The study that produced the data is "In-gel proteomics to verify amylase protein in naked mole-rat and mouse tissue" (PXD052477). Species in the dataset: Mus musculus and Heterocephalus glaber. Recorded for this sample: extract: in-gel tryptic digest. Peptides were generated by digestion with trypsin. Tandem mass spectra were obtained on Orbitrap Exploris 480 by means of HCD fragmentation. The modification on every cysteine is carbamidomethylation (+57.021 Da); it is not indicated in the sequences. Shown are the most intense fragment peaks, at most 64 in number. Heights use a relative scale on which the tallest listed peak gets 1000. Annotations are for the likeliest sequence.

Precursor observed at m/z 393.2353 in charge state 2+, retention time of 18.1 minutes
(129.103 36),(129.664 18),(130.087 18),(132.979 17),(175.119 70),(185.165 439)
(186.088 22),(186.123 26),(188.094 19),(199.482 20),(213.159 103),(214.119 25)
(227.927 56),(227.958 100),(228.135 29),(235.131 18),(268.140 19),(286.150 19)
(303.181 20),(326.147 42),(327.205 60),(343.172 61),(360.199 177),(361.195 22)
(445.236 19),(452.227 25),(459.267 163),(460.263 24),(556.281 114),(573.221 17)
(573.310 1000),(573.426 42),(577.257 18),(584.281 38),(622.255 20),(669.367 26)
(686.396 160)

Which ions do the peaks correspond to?
y1 +R: 175.12
y2 +Q: 303.18
y3 +G: 360.20
y4 +V: 459.27
y5 +N: 573.31
y6 +I: 686.40
b2 +VI: 213.16
b3 +N: 327.21
y2-NH3: 286.15
y3-NH3: 343.17
y5-NH3: 556.28
y6-NH3: 669.37
a2: 185.17
int. GQ: 186.09
int. NV-CO: 186.12
int. NV: 214.12
int. IN: 228.14

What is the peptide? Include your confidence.
VINVGQR (prob. 0.99)

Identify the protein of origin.
6-phosphofructo-2-kinase/fructose-2,6-bisphosphatase 2 (Q8CDS6, Mus musculus), residues 220 to 226 (not unique: other genes encoding it, 3).